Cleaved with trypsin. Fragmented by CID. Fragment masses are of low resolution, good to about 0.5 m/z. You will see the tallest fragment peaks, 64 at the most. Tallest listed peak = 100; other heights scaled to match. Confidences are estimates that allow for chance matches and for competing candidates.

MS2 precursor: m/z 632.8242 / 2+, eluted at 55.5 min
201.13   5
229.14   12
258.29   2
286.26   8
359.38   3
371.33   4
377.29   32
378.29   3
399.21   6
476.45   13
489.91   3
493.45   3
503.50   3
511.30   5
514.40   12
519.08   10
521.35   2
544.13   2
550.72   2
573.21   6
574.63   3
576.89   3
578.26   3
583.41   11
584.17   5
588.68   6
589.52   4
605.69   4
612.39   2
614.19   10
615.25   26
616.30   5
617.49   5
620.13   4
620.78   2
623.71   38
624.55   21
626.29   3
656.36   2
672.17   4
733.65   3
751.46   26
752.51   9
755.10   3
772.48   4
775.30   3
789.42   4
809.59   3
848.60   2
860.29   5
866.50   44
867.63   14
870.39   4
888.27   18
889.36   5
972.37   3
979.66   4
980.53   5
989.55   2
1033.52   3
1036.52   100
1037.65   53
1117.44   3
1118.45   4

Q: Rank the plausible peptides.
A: VEGLDQFVTEK
Match probability: 99%

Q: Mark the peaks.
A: 377.29 [y3], 476.45 [y4], 751.46 [y6], 866.50 [y7], 979.66 [y8], 1036.52 [y9], 519.08 [y9(2+)], 583.41 [y10(2+)], 229.14 [b2], 286.26 [b3], 399.21 [b4], 514.40 [b5], 789.42 [b7], 888.27 [b8], 989.55 [b9], 848.60 [y7-H2O], 772.48 [b7-NH3], 870.39 [b8-H2O], 201.13 [a2], 371.33 [a4], 623.71 [prec-H2O(2+)], 378.29 [y3 M+1], 752.51 [y6 M+1], 867.63 [y7 M+1], 889.36 [b8 M+1], 1037.65 [y9 M+1]

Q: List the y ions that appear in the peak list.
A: y3, y4, y6, y7, y8, y9 and y10.

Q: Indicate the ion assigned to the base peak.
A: m/z 1036.52 is identified as y9, representing the last 9 residues (GLDQFVTEK), charge 1+.

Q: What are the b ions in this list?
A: b2, b3, b4, b5, b7, b8 and b9.

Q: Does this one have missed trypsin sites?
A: No, none.